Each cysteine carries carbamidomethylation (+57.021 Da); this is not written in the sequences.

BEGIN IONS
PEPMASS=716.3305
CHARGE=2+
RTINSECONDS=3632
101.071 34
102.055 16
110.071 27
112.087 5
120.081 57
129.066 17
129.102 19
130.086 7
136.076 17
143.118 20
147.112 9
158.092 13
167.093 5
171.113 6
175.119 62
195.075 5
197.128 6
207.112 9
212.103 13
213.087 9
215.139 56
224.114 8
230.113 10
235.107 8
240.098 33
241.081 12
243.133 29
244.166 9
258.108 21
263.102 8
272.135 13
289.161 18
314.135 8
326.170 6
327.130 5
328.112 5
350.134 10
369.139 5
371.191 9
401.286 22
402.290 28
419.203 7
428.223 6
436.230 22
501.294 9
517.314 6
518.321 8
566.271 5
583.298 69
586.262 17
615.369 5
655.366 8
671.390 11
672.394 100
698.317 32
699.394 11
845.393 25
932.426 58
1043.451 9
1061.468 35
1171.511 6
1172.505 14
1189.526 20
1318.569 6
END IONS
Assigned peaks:
m/z 101.071: imm. Q
m/z 102.055: imm. E
m/z 112.087: imm. R-NH3
m/z 120.081: imm. F
m/z 158.092: y1-NH3
m/z 175.119: y1
m/z 207.112: int SF-CO
m/z 215.139: a2
m/z 230.113: int EQ-CO
m/z 235.107: int SF
m/z 240.098: int EQ-H2O
m/z 243.133: b2
m/z 258.108: int EQ
m/z 263.102: int FD
m/z 272.135: y2-NH3
m/z 289.161: y2
m/z 350.134: int SFD
m/z 371.191: b3
m/z 419.203: y3-NH3
m/z 436.230: y3
m/z 566.271: y4-NH3
m/z 583.298: y4
m/z 586.262: y9-H2O 2+
m/z 845.393: y6
m/z 932.426: y7
m/z 1043.451: y8-H2O
m/z 1061.468: y8
m/z 1171.511: y9-H2O
m/z 1172.505: y9-NH3
m/z 1189.526: y9
m/z 1318.569: y10
Possible sequences: {"IEQESFDFFNR": "99%"}
Elemental formula: C65H90N16O21
Calculated monoisotopic mass: 1430.6466 Da
Precursor mass error: -0.1 ppm
Intensity explained: 60%
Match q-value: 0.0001
Protein match: Thymidylate kinase (tmk, Q8X8H6)
Position in protein: 159-169
Taxon: Escherichia coli
Precursor neutral mass: 1430.646 Da
Residues whose order the peaks leave open: F6-D7

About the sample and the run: The sample under study is from Escherichia coli. Digestion was done with trypsin. Instrument: Q Exactive (fragmentation by HCD).